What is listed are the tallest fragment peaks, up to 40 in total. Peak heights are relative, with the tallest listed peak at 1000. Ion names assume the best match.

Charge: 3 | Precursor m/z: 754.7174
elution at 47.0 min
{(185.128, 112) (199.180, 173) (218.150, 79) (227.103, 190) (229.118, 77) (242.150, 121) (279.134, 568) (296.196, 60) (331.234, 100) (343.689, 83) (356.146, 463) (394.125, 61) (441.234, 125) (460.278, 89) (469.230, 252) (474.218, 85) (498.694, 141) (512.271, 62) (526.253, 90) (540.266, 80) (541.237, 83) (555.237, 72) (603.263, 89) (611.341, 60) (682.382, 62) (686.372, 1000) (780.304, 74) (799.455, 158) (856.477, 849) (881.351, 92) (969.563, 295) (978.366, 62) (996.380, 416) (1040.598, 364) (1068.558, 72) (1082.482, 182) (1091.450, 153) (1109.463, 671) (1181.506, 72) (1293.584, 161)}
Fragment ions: 218.150 [y2] | 331.234 [y3] | 460.278 [y4] | 686.372 [y6] | 343.689 [y6 2+] | 799.455 [y7] | 856.477 [y8] | 969.563 [y9] | 1040.598 [y10] | 474.218 [b4] | 603.263 [b5] | 881.351 [b7] | 996.380 [b8] | 498.694 [b8 2+] | 1109.463 [b9] | 555.237 [b9 2+] | 1293.584 [b11] | 978.366 [b8-H2O] | 1091.450 [b9-H2O] | 185.128 [int. IA] | 227.103 [int. PE] | 229.118 [int. DL] | 242.150 [int. AIG] | 356.146 [int. PEE] | 394.125 [int. YDD] | 469.230 [int. LPEE] | 540.266 [int. PEEIA]
Putative peptide: TDKEEYDDLIAIGLPEEIAK [0.99]
PTMs: none | Chemical formula: C100H160N22O37 | Calculated mass: 2261.1315 Da | Mass error: -0.5 ppm | Bond coverage: 13 of 19 | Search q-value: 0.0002 | Observed mass: 2261.130 Da | Stretches of unproven order: T1-E4, Y6-D7, P15-E16, A19-K20

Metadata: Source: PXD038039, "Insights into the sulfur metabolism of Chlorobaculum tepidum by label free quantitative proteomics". Sample: Chlorobaculum tepidum TLS. Recorded for this sample: material: extracellular sulfur globules; time: 40 hours post incubation. Proteolytic enzyme: trypsin. The method of fragmentation was HCD.